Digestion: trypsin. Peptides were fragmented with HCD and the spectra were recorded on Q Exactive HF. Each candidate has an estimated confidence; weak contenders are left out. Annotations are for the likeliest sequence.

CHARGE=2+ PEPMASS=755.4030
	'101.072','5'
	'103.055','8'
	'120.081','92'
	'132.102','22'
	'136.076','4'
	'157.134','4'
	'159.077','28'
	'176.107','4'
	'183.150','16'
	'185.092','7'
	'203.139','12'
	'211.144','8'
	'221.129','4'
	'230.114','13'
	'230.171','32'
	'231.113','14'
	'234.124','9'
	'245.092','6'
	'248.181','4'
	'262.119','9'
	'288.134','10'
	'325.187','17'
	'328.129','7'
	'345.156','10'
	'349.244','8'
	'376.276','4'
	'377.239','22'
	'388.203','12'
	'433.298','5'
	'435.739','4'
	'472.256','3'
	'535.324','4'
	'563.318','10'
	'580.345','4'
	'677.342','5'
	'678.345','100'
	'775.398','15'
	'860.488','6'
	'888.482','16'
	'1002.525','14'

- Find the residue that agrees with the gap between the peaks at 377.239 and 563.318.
  The spacing comes out at 186.079. That corresponds to tryptophan (W), residue mass 186.079.

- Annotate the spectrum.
  y1 = 132.102, y2 = 203.139, b1 = 377.239, b2 = 563.318, b3 = 678.345, b4 = 775.398, b5 = 888.482, b6 = 1002.525, a1 = 349.244, a2 = 535.324, a5 = 860.488, internal TG = 159.077, internal PL-CO = 183.150, internal PL = 211.144, internal TGA = 230.114, internal NF-CO = 234.124, internal NF = 262.119, internal PLN = 325.187, internal PLNF = 472.256, immonium F = 120.081, cleaved tag = 230.171

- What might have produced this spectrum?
  [TMT6plex]-FWDPLNFTGAL (prob. 0.99)

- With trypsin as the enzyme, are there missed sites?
  Missed cleavages: none.